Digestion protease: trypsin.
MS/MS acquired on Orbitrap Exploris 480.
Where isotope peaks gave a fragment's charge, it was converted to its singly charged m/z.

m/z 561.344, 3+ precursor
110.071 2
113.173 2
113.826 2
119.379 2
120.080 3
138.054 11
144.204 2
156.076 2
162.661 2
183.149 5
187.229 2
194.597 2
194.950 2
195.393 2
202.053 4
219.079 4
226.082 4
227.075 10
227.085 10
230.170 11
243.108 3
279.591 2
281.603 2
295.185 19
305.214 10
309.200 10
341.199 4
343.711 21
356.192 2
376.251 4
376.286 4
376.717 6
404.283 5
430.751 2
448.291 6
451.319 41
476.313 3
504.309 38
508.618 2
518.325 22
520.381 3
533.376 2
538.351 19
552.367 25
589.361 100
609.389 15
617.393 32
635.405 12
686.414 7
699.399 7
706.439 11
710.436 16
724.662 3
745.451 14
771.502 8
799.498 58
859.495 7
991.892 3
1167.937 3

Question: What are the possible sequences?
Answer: [+304.2071]-VNAPIIAM[+15.9949]TK[+304.2071]
Probability: 0.99

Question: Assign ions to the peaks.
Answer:
219.079,internal AM[+15.9949]
305.214,intact tag
341.199,y3-H2O 2+
376.286,a1
376.717,y4-H2O 2+
404.283,b1
451.319,y1
518.325,b2
552.367,y2
589.361,b3
635.405,y3-CH4SO
686.414,b4
699.399,y3
706.439,y4-CH4SO
771.502,a5
799.498,b5